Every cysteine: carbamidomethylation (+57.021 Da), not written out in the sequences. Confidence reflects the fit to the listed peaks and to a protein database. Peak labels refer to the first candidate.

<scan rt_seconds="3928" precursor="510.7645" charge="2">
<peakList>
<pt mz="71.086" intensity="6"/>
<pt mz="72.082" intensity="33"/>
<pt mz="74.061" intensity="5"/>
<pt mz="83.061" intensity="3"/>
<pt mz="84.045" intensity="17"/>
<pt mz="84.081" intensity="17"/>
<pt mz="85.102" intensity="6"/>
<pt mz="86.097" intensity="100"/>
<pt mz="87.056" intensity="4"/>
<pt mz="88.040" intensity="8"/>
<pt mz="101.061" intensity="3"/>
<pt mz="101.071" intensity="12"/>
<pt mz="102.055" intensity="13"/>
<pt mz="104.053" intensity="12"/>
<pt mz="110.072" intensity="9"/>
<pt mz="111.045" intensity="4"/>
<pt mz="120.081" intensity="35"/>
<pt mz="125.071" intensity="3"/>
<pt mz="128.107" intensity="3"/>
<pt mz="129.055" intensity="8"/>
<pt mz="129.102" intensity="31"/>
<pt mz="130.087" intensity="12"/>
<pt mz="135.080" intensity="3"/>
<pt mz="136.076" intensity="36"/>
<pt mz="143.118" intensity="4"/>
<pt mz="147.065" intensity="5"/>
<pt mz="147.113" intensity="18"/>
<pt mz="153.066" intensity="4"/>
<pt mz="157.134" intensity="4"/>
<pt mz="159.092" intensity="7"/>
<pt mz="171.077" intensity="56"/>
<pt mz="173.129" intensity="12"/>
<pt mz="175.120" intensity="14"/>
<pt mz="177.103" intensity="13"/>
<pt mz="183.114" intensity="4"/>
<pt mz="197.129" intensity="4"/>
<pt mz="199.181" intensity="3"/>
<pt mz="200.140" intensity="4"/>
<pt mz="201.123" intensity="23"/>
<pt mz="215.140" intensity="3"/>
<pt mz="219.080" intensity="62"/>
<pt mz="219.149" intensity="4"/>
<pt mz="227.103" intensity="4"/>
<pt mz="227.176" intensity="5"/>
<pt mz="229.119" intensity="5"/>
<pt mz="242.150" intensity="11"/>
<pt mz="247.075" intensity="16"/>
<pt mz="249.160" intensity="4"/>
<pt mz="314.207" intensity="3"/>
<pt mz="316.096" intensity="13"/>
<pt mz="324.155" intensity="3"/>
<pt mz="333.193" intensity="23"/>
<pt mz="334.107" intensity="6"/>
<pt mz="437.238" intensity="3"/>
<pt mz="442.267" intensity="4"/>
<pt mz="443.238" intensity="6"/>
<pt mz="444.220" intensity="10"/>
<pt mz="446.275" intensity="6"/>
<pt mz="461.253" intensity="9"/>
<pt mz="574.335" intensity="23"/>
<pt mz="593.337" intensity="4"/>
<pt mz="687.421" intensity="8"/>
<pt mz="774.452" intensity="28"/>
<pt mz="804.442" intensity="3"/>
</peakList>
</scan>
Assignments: 147.11 is y1 | 333.19 is y2 | 461.25 is y3 | 574.34 is y4 | 687.42 is y5 | 774.45 is y6 | 247.08 is b2 | 334.11 is b3 | 129.10 is y1-H2O | 130.09 is y1-NH3 | 443.24 is y3-H2O | 316.10 is b3-H2O | 88.04 is a1 | 219.08 is a2 | 173.13 is int(SI-CO) | 183.11 is int(SI-H2O) | 199.18 is int(II-CO) | 201.12 is int(SI) | 227.18 is int(II) | 242.15 is int(IQ) | 314.21 is int(SII) | 442.27 is int(SIIQ) | 84.05 is Imm-Q-NH3 | 84.08 is Imm-K-NH3 | 86.10 is Imm-L/I | 101.07 is Imm-Q | 104.05 is Imm-M | 159.09 is Imm-W
Proposed sequence: DMSIIQWK (confident)
Mods: none; Formula: C46H73N11O13S; Calculated monoisotopic mass: 1019.5110 Da; Backbone bonds with an ion: 6 of 7; Observed mass: 1019.514 Da; Residues whose order the peaks leave open: D1-M2

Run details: The study covers Homo sapiens and Mus musculus. PSD fractionation (sucrose/Triton/deoxycholate) or antibody immunoprecipitation from cortex lysate; SDS-PAGE, gel slices trypsin-digested, peptides extracted, stage-tip desalting; nanoLC (EASY-nLC1200) on Q Exactive Plus Orbitrap. Conditions of this sample: strain: hiPSC-derived induced neurons; material: induced neurons; time: 3 weeks; extract: postsynaptic density fraction. enzyme=trypsin. The spectra were recorded with HCD fragmentation.